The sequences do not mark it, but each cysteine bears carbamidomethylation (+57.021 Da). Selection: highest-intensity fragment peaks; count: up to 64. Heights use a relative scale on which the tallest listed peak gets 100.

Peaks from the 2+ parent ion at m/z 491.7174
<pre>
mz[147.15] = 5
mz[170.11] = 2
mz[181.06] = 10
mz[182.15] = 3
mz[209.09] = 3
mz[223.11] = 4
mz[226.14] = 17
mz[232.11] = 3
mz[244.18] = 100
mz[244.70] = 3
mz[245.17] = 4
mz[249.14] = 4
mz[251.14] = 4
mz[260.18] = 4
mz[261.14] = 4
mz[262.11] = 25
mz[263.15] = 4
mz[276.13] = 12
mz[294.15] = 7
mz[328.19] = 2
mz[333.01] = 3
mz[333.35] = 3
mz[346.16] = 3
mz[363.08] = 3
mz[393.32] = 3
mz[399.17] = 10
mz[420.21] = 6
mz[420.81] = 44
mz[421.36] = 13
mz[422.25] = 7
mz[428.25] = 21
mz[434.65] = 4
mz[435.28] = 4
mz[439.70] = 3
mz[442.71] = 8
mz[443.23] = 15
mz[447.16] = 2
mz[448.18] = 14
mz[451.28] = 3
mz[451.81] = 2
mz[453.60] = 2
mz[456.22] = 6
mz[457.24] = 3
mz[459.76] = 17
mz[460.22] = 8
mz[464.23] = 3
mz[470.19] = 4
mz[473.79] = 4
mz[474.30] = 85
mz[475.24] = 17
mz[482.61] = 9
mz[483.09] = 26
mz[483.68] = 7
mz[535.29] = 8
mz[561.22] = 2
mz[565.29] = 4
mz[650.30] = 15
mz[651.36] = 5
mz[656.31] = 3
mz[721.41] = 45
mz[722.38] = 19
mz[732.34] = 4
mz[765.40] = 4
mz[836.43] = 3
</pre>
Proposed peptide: NM[Oxidation]ADLQM[Oxidation]K [99%]
Monoisotopic mass: 981.4260 Da | Matched intensity: 41% | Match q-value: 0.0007 | Precursor neutral mass: 981.420 Da
Peak assignments: 147.15 (y1), 294.15 (y2), 422.25 (y3), 535.29 (y4), 650.30 (y5), 721.41 (y6), 262.11 (b2), 448.18 (b4), 561.22 (b5), 836.43 (b7), 276.13 (y2-H2O), 244.18 (b2-H2O), 420.21 (a4), 482.61 (precursor-H2O²⁺), 651.36 (y5 M+1), 722.38 (y6 M+1)

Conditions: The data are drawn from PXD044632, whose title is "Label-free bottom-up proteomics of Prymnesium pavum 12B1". Organism of origin: Prymnesium parvum. Sample conditions: strain: 12B1; material: lyophilized cell pellet; extract: tryptic peptides (urea/SDS lysate). Protease: trypsin. Instrument: Orbitrap Fusion, CID. Fragment tolerance: 0.5 m/z.